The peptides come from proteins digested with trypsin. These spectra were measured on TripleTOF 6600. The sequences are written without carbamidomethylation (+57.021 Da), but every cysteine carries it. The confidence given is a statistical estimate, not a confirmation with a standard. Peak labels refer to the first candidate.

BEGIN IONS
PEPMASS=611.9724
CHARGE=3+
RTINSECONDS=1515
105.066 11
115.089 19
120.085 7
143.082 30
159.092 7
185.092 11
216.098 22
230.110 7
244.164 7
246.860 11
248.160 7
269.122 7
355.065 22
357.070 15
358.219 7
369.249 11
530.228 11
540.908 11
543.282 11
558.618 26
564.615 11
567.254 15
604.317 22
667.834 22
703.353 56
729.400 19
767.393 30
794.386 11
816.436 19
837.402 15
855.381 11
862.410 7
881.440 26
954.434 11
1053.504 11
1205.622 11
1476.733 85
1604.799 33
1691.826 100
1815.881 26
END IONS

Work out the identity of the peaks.
1691.83 is y15; 1476.73 is y13; 703.35 is y12 2+; 1604.80 is y14; 143.08 is b2; 216.10 is int SQ; 667.83 is y11 2+; 115.09 is a2; 729.40 is y6; 816.44 is y7; 837.40 is y15-H2O 2+; 564.62 is y15 3+; 794.39 is y14-NH3 2+; 1205.62 is y10; 230.11 is b3; 244.16 is y2

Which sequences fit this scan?
1. AASQAAEEFISSQNRPK: 99%